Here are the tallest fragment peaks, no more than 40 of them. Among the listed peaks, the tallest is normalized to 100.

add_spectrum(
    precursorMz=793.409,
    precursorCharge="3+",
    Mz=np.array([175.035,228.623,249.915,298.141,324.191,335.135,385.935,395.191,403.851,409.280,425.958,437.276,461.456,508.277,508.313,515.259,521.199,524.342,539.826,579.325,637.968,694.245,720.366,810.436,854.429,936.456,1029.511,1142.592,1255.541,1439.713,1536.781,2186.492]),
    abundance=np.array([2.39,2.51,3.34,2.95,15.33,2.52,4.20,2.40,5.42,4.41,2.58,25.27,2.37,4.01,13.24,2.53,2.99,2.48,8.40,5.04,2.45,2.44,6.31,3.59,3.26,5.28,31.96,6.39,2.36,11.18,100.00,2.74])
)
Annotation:
m/z 1536.781: y14
m/z 1029.511: y9
m/z 437.276: b4
m/z 324.191: b3
m/z 508.313: b5
m/z 1142.592: y10
m/z 720.366: y13^2+
m/z 579.325: y5
m/z 409.280: a4
m/z 508.277: int. PPAEI
m/z 854.429: y16^2+
m/z 298.141: int. PAE
m/z 515.259: y9^2+
m/z 335.135: int. YGN
m/z 395.191: int. PPAE
Peptide call: (-17.03)-QIVLAYGNPPAEIPTHDFGSLR
Probability: 90%
Modified residues: cyclisation to pyroglutamate on the N-terminus; Chemical formula: C109H164N28O32; Calculated monoisotopic mass: 2377.2066 Da; Bonds covered: 9 of 21; Source protein: Uncharacterized protein (NVIE_013950, A0A060HK17); Taxon: Nitrososphaera viennensis; Measured neutral mass: 2377.205 Da

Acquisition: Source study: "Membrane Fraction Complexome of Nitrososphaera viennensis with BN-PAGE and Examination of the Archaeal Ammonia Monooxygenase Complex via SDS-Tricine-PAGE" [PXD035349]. Sample: Nitrososphaera viennensis EN76. The sample: strain: EN76; material: membrane fraction; medium: freshwater medium with ammonium chloride and pyruvate; setting: continuous bioreactor culture; extract: n-dodecyl-beta-D-maltoside solubilised membrane proteins, gel bands. Digestion: trypsin. The mass spectrometer was Q Exactive HF. Peaks come from MaxQuant's processed lists, in which most multiply charged fragments are given as 1+.